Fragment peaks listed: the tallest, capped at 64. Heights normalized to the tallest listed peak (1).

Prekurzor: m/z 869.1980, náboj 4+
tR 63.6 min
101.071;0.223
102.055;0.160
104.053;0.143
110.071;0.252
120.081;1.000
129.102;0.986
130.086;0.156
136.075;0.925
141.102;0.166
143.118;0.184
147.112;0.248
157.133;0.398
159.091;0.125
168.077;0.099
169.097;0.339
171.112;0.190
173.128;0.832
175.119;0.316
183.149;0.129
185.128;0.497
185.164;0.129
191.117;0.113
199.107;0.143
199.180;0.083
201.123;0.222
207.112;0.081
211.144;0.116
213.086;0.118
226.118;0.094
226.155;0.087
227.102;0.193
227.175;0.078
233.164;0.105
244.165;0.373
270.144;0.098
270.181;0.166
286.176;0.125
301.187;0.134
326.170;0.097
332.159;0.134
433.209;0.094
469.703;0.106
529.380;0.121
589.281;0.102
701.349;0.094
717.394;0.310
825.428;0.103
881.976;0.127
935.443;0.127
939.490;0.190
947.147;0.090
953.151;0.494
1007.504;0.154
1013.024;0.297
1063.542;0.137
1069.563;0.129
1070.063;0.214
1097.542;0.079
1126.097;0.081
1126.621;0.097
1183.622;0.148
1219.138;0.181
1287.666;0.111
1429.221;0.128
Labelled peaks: {"120.081": "immonium F", "136.075": "immonium Y", "185.128": "b2", "953.151": "y25³⁺", "157.133": "a2", "169.097": "int PA", "175.119": "y1", "717.394": "y12²⁺", "1013.024": "y17²⁺", "110.071": "immonium H", "1070.063": "y18²⁺ iso1", "939.490": "y16²⁺", "171.112": "int TP-CO", "1219.138": "y21²⁺", "141.102": "int PA-CO", "1007.504": "y26³⁺", "1183.622": "y20²⁺", "199.107": "int TP", "1063.542": "y28³⁺", "332.159": "int PAY", "1069.563": "y18²⁺", "1429.221": "y25²⁺", "881.976": "y15²⁺", "286.176": "b3", "529.380": "y4", "1287.666": "y22²⁺", "825.428": "y14²⁺", "270.144": "int TPA", "433.209": "int TPAY", "199.180": "int II-CO", "1126.097": "y19²⁺", "227.175": "int II"}
Top hit: AITPAYPAN(+0.98)HADIIFDITDGNLRDSFDIIKR 0.90
Modified residues: deamidation on N9
Elemental formula: C156H241N41O49
Mass error: +0.1 ppm
Explained intensity: 56%
Bonds covered: 16 of 30

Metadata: The digest was prepared with trypsin. Run on Q Exactive HF-X.